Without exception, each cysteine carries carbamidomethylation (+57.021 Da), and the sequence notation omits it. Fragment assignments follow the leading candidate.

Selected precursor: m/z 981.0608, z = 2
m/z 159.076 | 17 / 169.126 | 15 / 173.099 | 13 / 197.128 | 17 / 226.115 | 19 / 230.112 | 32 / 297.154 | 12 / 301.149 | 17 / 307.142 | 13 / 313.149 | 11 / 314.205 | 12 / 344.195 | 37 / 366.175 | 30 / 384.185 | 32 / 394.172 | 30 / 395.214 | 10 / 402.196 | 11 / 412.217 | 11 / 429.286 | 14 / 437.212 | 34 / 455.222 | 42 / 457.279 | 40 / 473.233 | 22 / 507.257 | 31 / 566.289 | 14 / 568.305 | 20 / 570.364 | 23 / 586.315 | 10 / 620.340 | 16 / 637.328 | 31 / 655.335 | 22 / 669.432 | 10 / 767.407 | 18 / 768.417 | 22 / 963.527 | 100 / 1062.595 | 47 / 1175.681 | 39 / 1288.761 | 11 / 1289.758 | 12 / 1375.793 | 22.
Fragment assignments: b2 = 159.076; int(VP) = 197.128; b3 = 230.112; b4 = 301.149; y2 = 307.142; int(LSL) = 314.205; int(PVF) = 344.195; b5-18 = 384.185; y3 = 394.172; b5 = 402.196; b6-18 = 455.222; int(PVFI) = 457.279; b6 = 473.233; y4 = 507.257; b7-18 = 568.305; int(PVFII) = 570.364; b7 = 586.315; y5 = 620.340; b8-18 = 655.335; y6 = 767.407; b9-18 = 768.417; y8 = 963.527; y9 = 1062.595; y10 = 1175.681; y11 = 1288.761; y11 M+1 = 1289.758; y12 = 1375.793
ID: SAAATALSLLVPVFIISCK
Assignment confidence: almost certain, 99%
Lower-ranked matches: none in contention
Elemental formula: C90H153N21O25S
Theoretical neutral mass: 1960.1067 Da
Bond coverage: 15 of 18
Source protein: Focadhesin (FOCAD, Q5VW36)
Observed mass: 1960.107 Da
Stretches of unproven order: S1-A2, P12-V13, C18-K19

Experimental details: Organism: Homo sapiens. Sample details: strain: U2OS; material: cells; genotype: stable expression of 3xFlag-tagged C3orf33; treatment: anti-Flag affinity purification; medium: DMEM high glucose with 10% FBS; extract: anti-Flag bead eluate (3xFlag peptide competition). Cleaved with trypsin. For these measurements the instrument was Q Exactive.